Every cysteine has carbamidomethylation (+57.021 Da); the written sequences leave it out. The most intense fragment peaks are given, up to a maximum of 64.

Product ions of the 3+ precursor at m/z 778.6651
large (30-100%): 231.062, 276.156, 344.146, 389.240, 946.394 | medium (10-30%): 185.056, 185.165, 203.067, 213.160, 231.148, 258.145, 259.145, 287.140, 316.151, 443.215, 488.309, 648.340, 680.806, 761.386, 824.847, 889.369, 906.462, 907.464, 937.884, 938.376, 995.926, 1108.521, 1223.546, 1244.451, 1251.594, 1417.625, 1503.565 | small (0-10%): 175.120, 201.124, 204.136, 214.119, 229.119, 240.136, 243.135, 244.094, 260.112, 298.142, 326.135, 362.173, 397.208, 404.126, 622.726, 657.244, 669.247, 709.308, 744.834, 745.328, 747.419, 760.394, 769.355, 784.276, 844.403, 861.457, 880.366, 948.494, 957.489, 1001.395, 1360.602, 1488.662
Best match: DDLVNECAGHDCSNVCVLEK
Estimated probability: 99%
Lower-ranked matches: none close
Modified residues: only the fixed ones | Chemical formula: C92H148N28O37S3 | Precursor mass error: +0.5 ppm | Intensity explained: 66% | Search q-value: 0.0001 | Species: Bombyx mori | Observed mass: 2332.973 Da
Fragment ions: 276.16 [y2], 389.24 [y3], 488.31 [y4], 648.34 [y5], 861.46 [y7], 1108.52 [y9], 1223.55 [y10], 1360.60 [y11], 680.81 [y11++], 1417.63 [y12], 709.31 [y12++], 1488.66 [y13], 744.83 [y13++], 824.85 [y14++], 889.37 [y15++], 946.39 [y16++], 995.93 [y17++], 231.06 [b2], 344.15 [b3], 443.22 [b4], 258.15 [y2-H2O], 880.37 [y15-H2O++], 937.88 [y16-NH3++], 326.14 [b3-H2O], 203.07 [a2], 316.15 [a3], 185.17 [internal LV-CO], 201.12 [internal DL-CO], 213.16 [internal LV], 214.12 [internal VN], 229.12 [internal DL], 243.14 [internal LE], 244.09 [internal NE], 404.13 [internal NEC]

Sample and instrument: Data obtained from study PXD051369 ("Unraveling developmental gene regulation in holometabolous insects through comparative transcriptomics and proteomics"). Sampled organism(s): Bombyx mori. The sample: material: whole animal; time: egg, freshly laid (white); stage: egg. The sample was digested using trypsin. Fragment spectra were generated by HCD and measured on Orbitrap Exploris 480.